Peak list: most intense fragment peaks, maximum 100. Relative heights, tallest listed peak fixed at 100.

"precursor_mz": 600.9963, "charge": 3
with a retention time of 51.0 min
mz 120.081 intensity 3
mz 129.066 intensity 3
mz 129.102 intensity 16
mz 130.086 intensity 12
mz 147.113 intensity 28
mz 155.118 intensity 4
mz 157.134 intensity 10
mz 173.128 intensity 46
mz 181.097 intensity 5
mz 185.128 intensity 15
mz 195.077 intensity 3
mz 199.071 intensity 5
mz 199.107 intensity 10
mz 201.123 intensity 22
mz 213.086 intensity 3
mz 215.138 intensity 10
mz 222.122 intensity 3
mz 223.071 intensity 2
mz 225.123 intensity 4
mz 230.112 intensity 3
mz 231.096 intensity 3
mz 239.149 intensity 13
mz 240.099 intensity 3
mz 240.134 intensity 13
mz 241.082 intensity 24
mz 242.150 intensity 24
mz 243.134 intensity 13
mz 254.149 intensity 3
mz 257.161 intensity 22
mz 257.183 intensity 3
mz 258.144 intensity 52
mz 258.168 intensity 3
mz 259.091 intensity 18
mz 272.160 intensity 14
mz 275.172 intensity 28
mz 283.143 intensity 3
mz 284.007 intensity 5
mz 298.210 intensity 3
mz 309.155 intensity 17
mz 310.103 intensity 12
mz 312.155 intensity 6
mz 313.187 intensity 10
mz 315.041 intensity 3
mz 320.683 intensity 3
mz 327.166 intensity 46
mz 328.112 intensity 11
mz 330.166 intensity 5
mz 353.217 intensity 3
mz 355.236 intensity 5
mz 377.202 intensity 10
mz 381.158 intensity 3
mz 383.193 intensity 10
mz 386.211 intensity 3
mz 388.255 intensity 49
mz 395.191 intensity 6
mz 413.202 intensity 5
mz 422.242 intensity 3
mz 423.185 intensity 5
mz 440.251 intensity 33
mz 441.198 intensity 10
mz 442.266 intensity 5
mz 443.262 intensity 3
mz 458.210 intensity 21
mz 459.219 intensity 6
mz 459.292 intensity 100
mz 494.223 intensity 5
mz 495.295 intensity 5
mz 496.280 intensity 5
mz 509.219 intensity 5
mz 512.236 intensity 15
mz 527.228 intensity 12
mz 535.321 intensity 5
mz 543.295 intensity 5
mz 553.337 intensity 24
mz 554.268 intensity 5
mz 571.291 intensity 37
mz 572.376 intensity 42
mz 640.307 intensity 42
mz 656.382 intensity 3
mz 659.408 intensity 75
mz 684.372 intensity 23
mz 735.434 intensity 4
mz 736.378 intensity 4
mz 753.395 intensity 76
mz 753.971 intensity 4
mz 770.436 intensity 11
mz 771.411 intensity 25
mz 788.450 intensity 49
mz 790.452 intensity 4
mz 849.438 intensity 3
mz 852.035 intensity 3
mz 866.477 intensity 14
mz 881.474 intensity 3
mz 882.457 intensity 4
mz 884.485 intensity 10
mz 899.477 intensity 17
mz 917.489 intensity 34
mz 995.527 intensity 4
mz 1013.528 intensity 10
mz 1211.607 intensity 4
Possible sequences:
#1 MPTQLLSIEESLALQK (prob. 99%)
Mods: none
Elemental formula: C79H137N19O26S
Theoretical neutral mass: 1799.9703 Da
Precursor mass error: -1.8 ppm
Intensity explained: 80%
Protein match: DNA-directed RNA polymerase II subunit GRINL1A (POLR2M, P0CAP2)
Residues: 299-314
Peak assignments: y1 at 147.113, y2 at 275.172, y3 at 388.255, y4 at 459.292, y5 at 572.376, y6 at 659.408, y7 at 788.450, y8 at 917.489, b4 at 458.210, b5 at 571.291, b6 at 684.372, b7 at 771.411, b8 at 884.485, b9 at 1013.528, y1-H2O at 129.102, y1-NH3 at 130.086, y2-H2O at 257.161, y2-NH3 at 258.144, y4-NH3 at 442.266, y7-H2O at 770.436, y7-NH3²⁺ at 386.211, y8-H2O at 899.477, b5-NH3 at 554.268, b7-H2O at 753.395, b8-H2O at 866.477, b9-H2O at 995.527, b11-H2O at 1211.607, a5 at 543.295, a6 at 656.382, int LA-CO at 157.134, int LS-CO at 173.128, int PT-H2O at 181.097, int LA at 185.128, int PT at 199.107, int LS at 201.123, int IE-CO at 215.138, int IE-H2O at 225.123, int TQ at 230.112, int EE-CO at 231.096, int EE-H2O at 241.082, int QL at 242.150, int IE at 243.134, int SLA-H2O at 254.149, int EE at 259.091, int SLA at 272.160, int LAL at 298.210, int PTQ-H2O at 309.155, int SIE-H2O at 312.155, int ALQ at 313.187, int PTQ at 327.166, int SIE at 330.166, int QLL at 355.236, int PTQL at 440.251, int PTQLL at 553.337

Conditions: In terms of species, the sample is from Homo sapiens. Note that fragmentation was by HCD.